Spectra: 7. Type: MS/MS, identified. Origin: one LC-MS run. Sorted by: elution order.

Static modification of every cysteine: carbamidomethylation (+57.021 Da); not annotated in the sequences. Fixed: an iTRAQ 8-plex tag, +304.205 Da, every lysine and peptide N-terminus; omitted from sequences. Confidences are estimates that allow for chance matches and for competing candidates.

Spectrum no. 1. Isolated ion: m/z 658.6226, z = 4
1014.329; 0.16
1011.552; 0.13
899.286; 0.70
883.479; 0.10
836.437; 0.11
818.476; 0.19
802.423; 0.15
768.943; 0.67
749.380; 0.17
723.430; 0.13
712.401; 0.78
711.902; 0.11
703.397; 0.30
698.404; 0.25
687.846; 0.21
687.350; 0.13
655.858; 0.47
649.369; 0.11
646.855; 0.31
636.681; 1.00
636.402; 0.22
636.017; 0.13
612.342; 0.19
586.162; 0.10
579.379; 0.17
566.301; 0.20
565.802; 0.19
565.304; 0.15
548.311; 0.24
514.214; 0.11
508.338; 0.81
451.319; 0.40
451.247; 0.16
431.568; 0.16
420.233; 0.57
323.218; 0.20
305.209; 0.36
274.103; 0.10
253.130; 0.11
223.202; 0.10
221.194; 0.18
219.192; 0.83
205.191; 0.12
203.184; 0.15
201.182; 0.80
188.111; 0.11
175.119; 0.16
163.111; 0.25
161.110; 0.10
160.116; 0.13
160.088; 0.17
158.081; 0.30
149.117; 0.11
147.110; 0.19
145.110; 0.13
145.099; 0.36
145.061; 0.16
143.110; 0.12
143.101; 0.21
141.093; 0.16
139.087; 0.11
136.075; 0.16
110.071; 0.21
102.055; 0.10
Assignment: ENKDQSIIVSGESGAGK - firm, 99%
Precursor mass error: -1.2 ppm
Explained intensity: 34%
Protein: Myosin Va (C7M84_021217, A0A3R7MSZ1)
Peak identities:
1014.329; 0.16 unknown
1011.552; 0.13 unknown
899.286; 0.70 unknown
883.479; 0.10 unknown
836.437; 0.11 unknown
818.476; 0.19 b9^2
802.423; 0.15 unknown
768.943; 0.67 b8^2
749.380; 0.17 unknown
723.430; 0.13 y5
712.401; 0.78 b7^2
711.902; 0.11 unknown
703.397; 0.30 b7-H2O^2
698.404; 0.25 unknown
687.846; 0.21 unknown
687.350; 0.13 unknown
655.858; 0.47 b6^2
649.369; 0.11 unknown
646.855; 0.31 b6-H2O^2
636.681; 1.00 unknown
636.402; 0.22 y4
636.017; 0.13 unknown
612.342; 0.19 b5^2
586.162; 0.10 unknown
579.379; 0.17 y3
566.301; 0.20 unknown
565.802; 0.19 unknown
565.304; 0.15 unknown
548.311; 0.24 b4^2
514.214; 0.11 unknown
508.338; 0.81 y2
451.319; 0.40 y1
451.247; 0.16 unknown
431.568; 0.16 unknown
420.233; 0.57 unknown
323.218; 0.20 unknown
305.209; 0.36 cleaved tag
274.103; 0.10 SGE internal
253.130; 0.11 unknown
223.202; 0.10 unknown
221.194; 0.18 unknown
219.192; 0.83 unknown
205.191; 0.12 unknown
203.184; 0.15 unknown
201.182; 0.80 unknown
188.111; 0.11 unknown
175.119; 0.16 unknown
163.111; 0.25 unknown
161.110; 0.10 unknown
160.116; 0.13 unknown
160.088; 0.17 unknown
158.081; 0.30 unknown
149.117; 0.11 unknown
147.110; 0.19 unknown
145.110; 0.13 unknown
145.099; 0.36 unknown
145.061; 0.16 unknown
143.110; 0.12 unknown
143.101; 0.21 unknown
141.093; 0.16 unknown
139.087; 0.11 unknown
136.075; 0.16 unknown
110.071; 0.21 unknown
102.055; 0.10 immonium E

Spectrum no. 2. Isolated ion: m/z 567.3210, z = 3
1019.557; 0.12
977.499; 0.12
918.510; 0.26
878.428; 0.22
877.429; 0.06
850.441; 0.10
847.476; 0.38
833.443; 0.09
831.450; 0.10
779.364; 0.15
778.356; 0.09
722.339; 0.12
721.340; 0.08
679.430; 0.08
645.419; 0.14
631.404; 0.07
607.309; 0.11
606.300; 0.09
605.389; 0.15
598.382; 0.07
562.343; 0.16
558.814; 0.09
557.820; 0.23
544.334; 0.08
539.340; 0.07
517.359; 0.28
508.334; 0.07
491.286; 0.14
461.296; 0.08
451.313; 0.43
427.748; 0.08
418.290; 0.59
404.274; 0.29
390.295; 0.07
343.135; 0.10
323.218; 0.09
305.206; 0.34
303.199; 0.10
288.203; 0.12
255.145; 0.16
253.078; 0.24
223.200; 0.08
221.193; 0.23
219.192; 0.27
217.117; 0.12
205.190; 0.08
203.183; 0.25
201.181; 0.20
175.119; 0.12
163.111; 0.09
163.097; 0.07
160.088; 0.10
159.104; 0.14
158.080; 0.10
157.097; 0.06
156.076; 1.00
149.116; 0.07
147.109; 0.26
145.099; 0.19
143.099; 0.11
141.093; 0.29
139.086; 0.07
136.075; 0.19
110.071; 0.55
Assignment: IM(+15.99)GPNYVPGK - good, 90%
Precursor mass error: -10.4 ppm
Explained intensity: 17%
Peak identities:
1019.557; 0.12 unknown
977.499; 0.12 unknown
918.510; 0.26 unknown
878.428; 0.22 unknown
877.429; 0.06 unknown
850.441; 0.10 unknown
847.476; 0.38 unknown
833.443; 0.09 b5
831.450; 0.10 unknown
779.364; 0.15 unknown
778.356; 0.09 unknown
722.339; 0.12 unknown
721.340; 0.08 unknown
679.430; 0.08 unknown
645.419; 0.14 unknown
631.404; 0.07 unknown
607.309; 0.11 unknown
606.300; 0.09 unknown
605.389; 0.15 y3
598.382; 0.07 unknown
562.343; 0.16 unknown
558.814; 0.09 unknown
557.820; 0.23 unknown
544.334; 0.08 unknown
539.340; 0.07 unknown
517.359; 0.28 unknown
508.334; 0.07 y2
491.286; 0.14 y6^2
461.296; 0.08 unknown
451.313; 0.43 y1
427.748; 0.08 unknown
418.290; 0.59 b1
404.274; 0.29 unknown
390.295; 0.07 a1
343.135; 0.10 unknown
323.218; 0.09 unknown
305.206; 0.34 unknown
303.199; 0.10 y3^2
288.203; 0.12 unknown
255.145; 0.16 unknown
253.078; 0.24 unknown
223.200; 0.08 unknown
221.193; 0.23 unknown
219.192; 0.27 unknown
217.117; 0.12 unknown
205.190; 0.08 unknown
203.183; 0.25 unknown
201.181; 0.20 unknown
175.119; 0.12 unknown
163.111; 0.09 unknown
163.097; 0.07 unknown
160.088; 0.10 unknown
159.104; 0.14 unknown
158.080; 0.10 unknown
157.097; 0.06 unknown
156.076; 1.00 unknown
149.116; 0.07 unknown
147.109; 0.26 unknown
145.099; 0.19 unknown
143.099; 0.11 unknown
141.093; 0.29 unknown
139.086; 0.07 unknown
136.075; 0.19 immonium Y
110.071; 0.55 unknown

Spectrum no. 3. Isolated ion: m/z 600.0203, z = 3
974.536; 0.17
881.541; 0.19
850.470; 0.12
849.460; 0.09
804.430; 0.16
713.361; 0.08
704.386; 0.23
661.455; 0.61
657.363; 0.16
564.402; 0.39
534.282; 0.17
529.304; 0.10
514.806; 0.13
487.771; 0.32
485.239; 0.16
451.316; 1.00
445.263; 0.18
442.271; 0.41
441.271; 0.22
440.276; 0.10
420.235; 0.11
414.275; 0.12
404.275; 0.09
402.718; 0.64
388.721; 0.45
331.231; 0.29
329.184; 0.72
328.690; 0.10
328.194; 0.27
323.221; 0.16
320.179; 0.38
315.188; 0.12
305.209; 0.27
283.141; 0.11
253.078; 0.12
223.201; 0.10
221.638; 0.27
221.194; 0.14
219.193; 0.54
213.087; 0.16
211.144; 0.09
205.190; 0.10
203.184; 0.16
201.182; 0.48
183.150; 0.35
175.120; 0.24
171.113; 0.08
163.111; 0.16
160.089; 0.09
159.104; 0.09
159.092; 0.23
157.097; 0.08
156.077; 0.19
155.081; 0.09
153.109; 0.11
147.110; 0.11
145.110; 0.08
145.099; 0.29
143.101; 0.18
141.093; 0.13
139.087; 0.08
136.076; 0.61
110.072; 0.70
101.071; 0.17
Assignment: HSQFIGYPIK - firm, 99%
Precursor mass error: -0.4 ppm
Explained intensity: 54%
Peak identities:
974.536; 0.17 b6
881.541; 0.19 y5
850.470; 0.12 unknown
849.460; 0.09 unknown
804.430; 0.16 b4
713.361; 0.08 unknown
704.386; 0.23 unknown
661.455; 0.61 y3
657.363; 0.16 b3
564.402; 0.39 y2
534.282; 0.17 unknown
529.304; 0.10 b2
514.806; 0.13 unknown
487.771; 0.32 b6^2
485.239; 0.16 unknown
451.316; 1.00 y1
445.263; 0.18 unknown
442.271; 0.41 b1
441.271; 0.22 y5^2
440.276; 0.10 unknown
420.235; 0.11 unknown
414.275; 0.12 a1
404.275; 0.09 unknown
402.718; 0.64 b4^2
388.721; 0.45 unknown
331.231; 0.29 y3^2
329.184; 0.72 b3^2
328.690; 0.10 unknown
328.194; 0.27 unknown
323.221; 0.16 unknown
320.179; 0.38 b3-H2O^2
315.188; 0.12 unknown
305.209; 0.27 unknown
283.141; 0.11 unknown
253.078; 0.12 unknown
223.201; 0.10 unknown
221.638; 0.27 b1^2
221.194; 0.14 unknown
219.193; 0.54 unknown
213.087; 0.16 unknown
211.144; 0.09 PI internal
205.190; 0.10 unknown
203.184; 0.16 unknown
201.182; 0.48 unknown
183.150; 0.35 PI-CO internal
175.120; 0.24 unknown
171.113; 0.08 IG internal
163.111; 0.16 unknown
160.089; 0.09 unknown
159.104; 0.09 unknown
159.092; 0.23 unknown
157.097; 0.08 unknown
156.077; 0.19 unknown
155.081; 0.09 unknown
153.109; 0.11 unknown
147.110; 0.11 unknown
145.110; 0.08 unknown
145.099; 0.29 unknown
143.101; 0.18 unknown
141.093; 0.13 unknown
139.087; 0.08 unknown
136.076; 0.61 immonium Y
110.072; 0.70 immonium H
101.071; 0.17 immonium Q

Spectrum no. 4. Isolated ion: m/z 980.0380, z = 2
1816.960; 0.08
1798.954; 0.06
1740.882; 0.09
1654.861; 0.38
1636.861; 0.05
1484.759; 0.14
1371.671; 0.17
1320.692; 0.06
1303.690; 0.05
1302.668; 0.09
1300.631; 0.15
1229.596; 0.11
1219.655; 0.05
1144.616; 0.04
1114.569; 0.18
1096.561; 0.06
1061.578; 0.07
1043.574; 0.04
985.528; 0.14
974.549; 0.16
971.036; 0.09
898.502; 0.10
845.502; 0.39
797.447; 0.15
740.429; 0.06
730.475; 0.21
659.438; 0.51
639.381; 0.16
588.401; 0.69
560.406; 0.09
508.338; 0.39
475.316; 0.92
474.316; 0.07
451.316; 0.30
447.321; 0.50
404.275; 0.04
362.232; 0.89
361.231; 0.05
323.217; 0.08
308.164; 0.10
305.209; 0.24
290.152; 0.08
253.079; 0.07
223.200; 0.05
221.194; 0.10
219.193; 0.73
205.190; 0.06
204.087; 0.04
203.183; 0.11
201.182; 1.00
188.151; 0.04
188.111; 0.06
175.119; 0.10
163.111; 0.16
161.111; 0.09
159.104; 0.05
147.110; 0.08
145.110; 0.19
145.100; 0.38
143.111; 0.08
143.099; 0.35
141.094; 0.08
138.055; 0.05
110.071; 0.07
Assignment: GILAADESTGTMGK - firm, 99%
Precursor mass error: +0.5 ppm
Explained intensity: 57%
Protein: Fructose-bisphosphate aldolase (C7M84_007122, A0A3R7MEN4)
Peak identities:
1816.960; 0.08 unknown
1798.954; 0.06 unknown
1740.882; 0.09 unknown
1654.861; 0.38 unknown
1636.861; 0.05 unknown
1484.759; 0.14 y12
1371.671; 0.17 y11
1320.692; 0.06 b11
1303.690; 0.05 unknown
1302.668; 0.09 b11-H2O
1300.631; 0.15 y10
1229.596; 0.11 y9
1219.655; 0.05 b10
1144.616; 0.04 b9-H2O
1114.569; 0.18 y8
1096.561; 0.06 y8-H2O
1061.578; 0.07 b8
1043.574; 0.04 b8-H2O
985.528; 0.14 y7
974.549; 0.16 b7
971.036; 0.09 precursor-H2O^2
898.502; 0.10 y6
845.502; 0.39 b6
797.447; 0.15 y5
740.429; 0.06 y4
730.475; 0.21 b5
659.438; 0.51 b4
639.381; 0.16 y3
588.401; 0.69 b3
560.406; 0.09 a3
508.338; 0.39 y2
475.316; 0.92 b2
474.316; 0.07 unknown
451.316; 0.30 y1
447.321; 0.50 a2
404.275; 0.04 unknown
362.232; 0.89 b1
361.231; 0.05 unknown
323.217; 0.08 unknown
308.164; 0.10 unknown
305.209; 0.24 unknown
290.152; 0.08 unknown
253.079; 0.07 unknown
223.200; 0.05 unknown
221.194; 0.10 unknown
219.193; 0.73 unknown
205.190; 0.06 unknown
204.087; 0.04 unknown
203.183; 0.11 unknown
201.182; 1.00 unknown
188.151; 0.04 unknown
188.111; 0.06 unknown
175.119; 0.10 unknown
163.111; 0.16 unknown
161.111; 0.09 unknown
159.104; 0.05 unknown
147.110; 0.08 unknown
145.110; 0.19 unknown
145.100; 0.38 unknown
143.111; 0.08 unknown
143.099; 0.35 unknown
141.094; 0.08 unknown
138.055; 0.05 unknown
110.071; 0.07 unknown

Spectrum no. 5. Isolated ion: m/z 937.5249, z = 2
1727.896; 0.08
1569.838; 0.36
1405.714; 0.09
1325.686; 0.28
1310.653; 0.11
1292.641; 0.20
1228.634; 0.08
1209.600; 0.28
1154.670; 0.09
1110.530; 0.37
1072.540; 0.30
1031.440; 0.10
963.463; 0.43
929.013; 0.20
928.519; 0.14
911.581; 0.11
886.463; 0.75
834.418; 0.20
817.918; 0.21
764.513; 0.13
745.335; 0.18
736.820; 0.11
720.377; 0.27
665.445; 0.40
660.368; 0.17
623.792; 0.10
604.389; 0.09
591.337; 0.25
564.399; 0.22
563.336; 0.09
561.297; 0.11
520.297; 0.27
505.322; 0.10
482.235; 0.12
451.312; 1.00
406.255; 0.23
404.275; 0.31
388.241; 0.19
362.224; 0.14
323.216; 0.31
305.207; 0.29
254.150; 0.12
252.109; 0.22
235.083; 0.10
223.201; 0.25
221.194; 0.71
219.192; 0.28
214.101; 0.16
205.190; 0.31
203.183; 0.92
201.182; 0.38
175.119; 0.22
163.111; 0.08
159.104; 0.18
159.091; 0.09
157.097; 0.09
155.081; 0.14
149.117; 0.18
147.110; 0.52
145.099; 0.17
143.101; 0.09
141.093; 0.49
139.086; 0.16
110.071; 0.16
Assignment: TNAENEFVTIK - firm, 99%
Precursor mass error: -2.9 ppm
Explained intensity: 33%
Protein: Keratin, type II cytoskeletal 1 (KRT1, P04264)
Peak identities:
1727.896; 0.08 unknown
1569.838; 0.36 unknown
1405.714; 0.09 b10-H2O
1325.686; 0.28 unknown
1310.653; 0.11 b9
1292.641; 0.20 b9-H2O
1228.634; 0.08 unknown
1209.600; 0.28 b8
1154.670; 0.09 y7
1110.530; 0.37 b7
1072.540; 0.30 unknown
1031.440; 0.10 unknown
963.463; 0.43 b6
929.013; 0.20 precursor-NH3^2
928.519; 0.14 precursor-H2O^2
911.581; 0.11 y5
886.463; 0.75 unknown
834.418; 0.20 b5
817.918; 0.21 unknown
764.513; 0.13 y4
745.335; 0.18 unknown
736.820; 0.11 unknown
720.377; 0.27 b4
665.445; 0.40 y3
660.368; 0.17 unknown
623.792; 0.10 unknown
604.389; 0.09 unknown
591.337; 0.25 b3
564.399; 0.22 y2
563.336; 0.09 a3
561.297; 0.11 unknown
520.297; 0.27 b2
505.322; 0.10 unknown
482.235; 0.12 unknown
451.312; 1.00 y1
406.255; 0.23 b1
404.275; 0.31 unknown
388.241; 0.19 unknown
362.224; 0.14 unknown
323.216; 0.31 unknown
305.207; 0.29 unknown
254.150; 0.12 unknown
252.109; 0.22 unknown
235.083; 0.10 unknown
223.201; 0.25 unknown
221.194; 0.71 unknown
219.192; 0.28 unknown
214.101; 0.16 unknown
205.190; 0.31 unknown
203.183; 0.92 unknown
201.182; 0.38 unknown
175.119; 0.22 unknown
163.111; 0.08 unknown
159.104; 0.18 unknown
159.091; 0.09 unknown
157.097; 0.09 unknown
155.081; 0.14 unknown
149.117; 0.18 unknown
147.110; 0.52 unknown
145.099; 0.17 unknown
143.101; 0.09 unknown
141.093; 0.49 unknown
139.086; 0.16 unknown
110.071; 0.16 unknown

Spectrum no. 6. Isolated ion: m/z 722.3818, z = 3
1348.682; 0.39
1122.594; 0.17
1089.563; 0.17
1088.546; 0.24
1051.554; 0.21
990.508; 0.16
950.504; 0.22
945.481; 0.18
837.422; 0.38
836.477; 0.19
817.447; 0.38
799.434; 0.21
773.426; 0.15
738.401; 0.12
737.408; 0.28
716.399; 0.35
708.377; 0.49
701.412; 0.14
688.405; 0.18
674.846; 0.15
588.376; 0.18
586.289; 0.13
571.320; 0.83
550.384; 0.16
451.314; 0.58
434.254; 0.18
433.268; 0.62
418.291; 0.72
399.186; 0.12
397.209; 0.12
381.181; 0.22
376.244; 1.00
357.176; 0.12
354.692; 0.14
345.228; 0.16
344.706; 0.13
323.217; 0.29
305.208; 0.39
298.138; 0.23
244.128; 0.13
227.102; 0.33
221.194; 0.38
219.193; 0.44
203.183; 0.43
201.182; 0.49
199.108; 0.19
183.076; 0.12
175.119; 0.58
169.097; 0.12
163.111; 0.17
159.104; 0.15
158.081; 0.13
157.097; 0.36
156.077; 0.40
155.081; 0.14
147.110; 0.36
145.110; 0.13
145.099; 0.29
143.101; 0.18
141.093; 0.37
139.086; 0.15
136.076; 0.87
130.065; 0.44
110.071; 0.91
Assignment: AGPWTPEATIEHPEAVR - firm, 99%
Precursor mass error: +0.7 ppm
Explained intensity: 41%
Protein: Hcy-binding domain-containing protein (C7M84_014431, A0A3R7M573)
Peak identities:
1348.682; 0.39 y12
1122.594; 0.17 y10
1089.563; 0.17 unknown
1088.546; 0.24 unknown
1051.554; 0.21 y9
990.508; 0.16 unknown
950.504; 0.22 y8
945.481; 0.18 unknown
837.422; 0.38 y7
836.477; 0.19 unknown
817.447; 0.38 b5
799.434; 0.21 b5-H2O
773.426; 0.15 unknown
738.401; 0.12 unknown
737.408; 0.28 unknown
716.399; 0.35 b4
708.377; 0.49 y6
701.412; 0.14 unknown
688.405; 0.18 a4
674.846; 0.15 y12^2
588.376; 0.18 unknown
586.289; 0.13 unknown
571.320; 0.83 y5
550.384; 0.16 unknown
451.314; 0.58 unknown
434.254; 0.18 unknown
433.268; 0.62 b2
418.291; 0.72 unknown
399.186; 0.12 TPEA internal
397.209; 0.12 PEAV internal
381.181; 0.22 unknown
376.244; 1.00 b1
357.176; 0.12 unknown
354.692; 0.14 y6^2
345.228; 0.16 y3
344.706; 0.13 unknown
323.217; 0.29 unknown
305.208; 0.39 unknown
298.138; 0.23 PEA internal
244.128; 0.13 unknown
227.102; 0.33 unknown
221.194; 0.38 unknown
219.193; 0.44 unknown
203.183; 0.43 unknown
201.182; 0.49 unknown
199.108; 0.19 unknown
183.076; 0.12 unknown
175.119; 0.58 y1
169.097; 0.12 unknown
163.111; 0.17 unknown
159.104; 0.15 unknown
158.081; 0.13 unknown
157.097; 0.36 unknown
156.077; 0.40 unknown
155.081; 0.14 unknown
147.110; 0.36 unknown
145.110; 0.13 unknown
145.099; 0.29 unknown
143.101; 0.18 unknown
141.093; 0.37 unknown
139.086; 0.15 unknown
136.076; 0.87 unknown
130.065; 0.44 unknown
110.071; 0.91 immonium H

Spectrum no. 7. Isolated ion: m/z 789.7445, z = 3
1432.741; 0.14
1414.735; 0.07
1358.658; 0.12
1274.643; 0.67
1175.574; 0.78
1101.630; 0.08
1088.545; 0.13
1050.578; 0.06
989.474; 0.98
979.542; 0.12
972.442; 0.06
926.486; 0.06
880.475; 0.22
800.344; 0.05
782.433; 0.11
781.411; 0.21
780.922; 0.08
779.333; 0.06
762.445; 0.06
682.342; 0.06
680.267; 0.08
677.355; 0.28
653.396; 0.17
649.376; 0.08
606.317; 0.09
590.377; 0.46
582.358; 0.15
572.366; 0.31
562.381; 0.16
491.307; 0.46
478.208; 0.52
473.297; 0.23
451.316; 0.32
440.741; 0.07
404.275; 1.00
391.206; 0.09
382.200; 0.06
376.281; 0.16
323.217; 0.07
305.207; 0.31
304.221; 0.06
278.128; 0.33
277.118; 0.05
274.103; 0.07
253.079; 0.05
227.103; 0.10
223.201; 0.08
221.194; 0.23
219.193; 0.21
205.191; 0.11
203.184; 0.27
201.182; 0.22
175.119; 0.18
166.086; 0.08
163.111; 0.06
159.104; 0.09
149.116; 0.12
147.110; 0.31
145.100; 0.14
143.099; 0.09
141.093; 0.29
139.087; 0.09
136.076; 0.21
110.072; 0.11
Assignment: EM(+15.99)TVVVADTGDFEAMK - good, 90%
Precursor mass error: +6.7 ppm
Explained intensity: 11%
Protein: Transaldolase (C7M84_011274, A0A3R7M947)
Peak identities:
1432.741; 0.14 unknown
1414.735; 0.07 unknown
1358.658; 0.12 unknown
1274.643; 0.67 unknown
1175.574; 0.78 unknown
1101.630; 0.08 unknown
1088.545; 0.13 unknown
1050.578; 0.06 b7
989.474; 0.98 unknown
979.542; 0.12 b6
972.442; 0.06 unknown
926.486; 0.06 unknown
880.475; 0.22 b5
800.344; 0.05 unknown
782.433; 0.11 y4
781.411; 0.21 b4
780.922; 0.08 unknown
779.333; 0.06 unknown
762.445; 0.06 unknown
682.342; 0.06 b3
680.267; 0.08 unknown
677.355; 0.28 unknown
653.396; 0.17 y3
649.376; 0.08 unknown
606.317; 0.09 unknown
590.377; 0.46 unknown
582.358; 0.15 y2
572.366; 0.31 unknown
562.381; 0.16 unknown
491.307; 0.46 unknown
478.208; 0.52 unknown
473.297; 0.23 unknown
451.316; 0.32 y1
440.741; 0.07 unknown
404.275; 1.00 unknown
391.206; 0.09 unknown
382.200; 0.06 unknown
376.281; 0.16 unknown
323.217; 0.07 unknown
305.207; 0.31 unknown
304.221; 0.06 unknown
278.128; 0.33 unknown
277.118; 0.05 unknown
274.103; 0.07 unknown
253.079; 0.05 unknown
227.103; 0.10 unknown
223.201; 0.08 unknown
221.194; 0.23 unknown
219.193; 0.21 unknown
205.191; 0.11 unknown
203.184; 0.27 unknown
201.182; 0.22 unknown
175.119; 0.18 unknown
166.086; 0.08 unknown
163.111; 0.06 unknown
159.104; 0.09 unknown
149.116; 0.12 unknown
147.110; 0.31 unknown
145.100; 0.14 unknown
143.099; 0.09 unknown
141.093; 0.29 unknown
139.087; 0.09 unknown
136.076; 0.21 unknown
110.072; 0.11 unknown

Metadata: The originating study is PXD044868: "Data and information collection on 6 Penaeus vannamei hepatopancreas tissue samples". The sample derives from Penaeus vannamei. Recorded for this sample: material: hepatopancreas; treatment: white spot syndrome virus infection; time: 12 h post infection. Cleavage enzyme: trypsin. Mass spectrometer: Q Exactive HF.